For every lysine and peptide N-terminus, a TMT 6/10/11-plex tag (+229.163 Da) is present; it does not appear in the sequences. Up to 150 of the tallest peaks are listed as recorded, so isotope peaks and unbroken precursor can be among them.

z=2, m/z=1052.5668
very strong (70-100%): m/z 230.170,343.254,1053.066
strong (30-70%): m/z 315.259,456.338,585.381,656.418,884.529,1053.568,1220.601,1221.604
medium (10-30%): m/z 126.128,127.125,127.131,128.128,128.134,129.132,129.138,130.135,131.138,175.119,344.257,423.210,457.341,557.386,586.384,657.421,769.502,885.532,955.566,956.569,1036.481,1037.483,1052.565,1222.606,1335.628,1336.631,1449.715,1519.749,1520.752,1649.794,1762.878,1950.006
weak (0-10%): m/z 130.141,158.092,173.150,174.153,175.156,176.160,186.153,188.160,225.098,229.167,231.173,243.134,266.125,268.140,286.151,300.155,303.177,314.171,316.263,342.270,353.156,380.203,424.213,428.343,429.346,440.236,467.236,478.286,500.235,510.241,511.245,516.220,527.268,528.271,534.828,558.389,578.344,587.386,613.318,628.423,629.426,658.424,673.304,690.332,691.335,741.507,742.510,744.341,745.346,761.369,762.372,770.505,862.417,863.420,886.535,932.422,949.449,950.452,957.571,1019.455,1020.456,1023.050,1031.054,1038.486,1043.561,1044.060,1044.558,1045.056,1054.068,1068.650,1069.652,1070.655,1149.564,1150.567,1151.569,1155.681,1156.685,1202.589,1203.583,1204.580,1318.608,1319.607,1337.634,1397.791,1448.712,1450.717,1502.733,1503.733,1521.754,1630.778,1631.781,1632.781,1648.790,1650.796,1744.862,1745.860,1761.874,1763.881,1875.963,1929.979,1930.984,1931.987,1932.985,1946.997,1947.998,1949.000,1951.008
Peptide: IIEAIDAISSTAYSHQR
Conf.: confident, 99%
Modifications: only the fixed ones | Mass error: +1.3 ppm | Matched intensity: 85% | Neutral mass: 2103.119 Da | Residues the ladder does not order: none
Peak labels:
126.128 → reporter ion
127.125 → reporter ion
127.131 → reporter ion
128.128 → reporter ion
128.134 → reporter ion
129.132 → reporter ion
129.138 → reporter ion
130.135 → reporter ion
130.141 → reporter ion
131.138 → reporter ion
158.092 → y1-NH3
175.119 → y1
225.098 → int(SH)
230.170 → cleaved tag
231.173 → cleaved tag+i
243.134 → int(IE)
266.125 → int(HQ)
286.151 → y2-NH3
300.155 → int(AID)
303.177 → y2
314.171 → int(IEA)
315.259 → a1
316.263 → a1+i
343.254 → b1
344.257 → b1+i
353.156 → int(SHQ)
423.210 → y3-NH3
424.213 → y3-NH3+i
428.343 → a2
429.346 → a2+i
440.236 → y3
456.338 → b2
457.341 → b2+i
510.241 → y4-NH3
511.245 → y4-NH3+i
516.220 → int(YSHQ)
527.268 → y4
528.271 → y4+i
557.386 → a3
558.389 → a3+i
585.381 → b3
586.384 → b3+i
587.386 → b3+2i
628.423 → a4
629.426 → a4+i
656.418 → b4
657.421 → b4+i
658.424 → b4+2i
673.304 → y5-NH3
690.332 → y5
691.335 → y5+i
741.507 → a5
742.510 → a5+i
744.341 → y6-NH3
745.346 → y6-NH3+i
761.369 → y6
762.372 → y6+i
769.502 → b5
770.505 → b5+i
862.417 → y7
863.420 → y7+i
884.529 → b6
885.532 → b6+i
886.535 → b6+2i
932.422 → y8-NH3
949.449 → y8
950.452 → y8+i
955.566 → b7
956.569 → b7+i
957.571 → b7+2i
1019.455 → y9-NH3
1020.456 → y9-NH3+i
1036.481 → y9
1037.483 → y9+i
1038.486 → y9+2i
1043.561 → precursor-H2O(2+)
1044.060 → precursor-NH3(2+)
1044.558 → precursor-NH3(2+)+i
1045.056 → precursor-NH3(2+)+2i
1052.565 → precursor(2+)
1068.650 → b8
1069.652 → b8+i
1070.655 → b8+2i
1149.564 → y10
1150.567 → y10+i
1151.569 → y10+2i
1155.681 → b9
1156.685 → b9+i
1202.589 → y11-H2O
1203.583 → y11-NH3
1204.580 → y11-NH3+i
1220.601 → y11
1221.604 → y11+i
1222.606 → y11+2i
1318.608 → y12-NH3
1319.607 → y12-NH3+i
1335.628 → y12
1336.631 → y12+i
1337.634 → y12+2i
1448.712 → y13
1449.715 → y13+i
1450.717 → y13+2i
1502.733 → y14-NH3
1503.733 → y14-NH3+i
1519.749 → y14
1520.752 → y14+i
1521.754 → y14+2i
1630.778 → y15-H2O
1631.781 → y15-H2O+i
1632.781 → y15-H2O+2i
1648.790 → y15
1649.794 → y15+i
1650.796 → y15+2i
1744.862 → y16-NH3
1745.860 → y16-NH3+i
1761.874 → y16
1762.878 → y16+i
1763.881 → y16+2i

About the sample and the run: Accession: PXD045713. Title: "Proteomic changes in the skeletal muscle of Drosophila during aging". The sample was obtained from Drosophila melanogaster. Conditions of this sample: run type: fraction series; strain: w1118; material: thorax (skeletal muscle), male; mixed conditions: age 1 week and 8 weeks; fraction: 12. Proteins were proteolysed with trypsin. Precursors were fragmented using HCD; instrument: Orbitrap Fusion.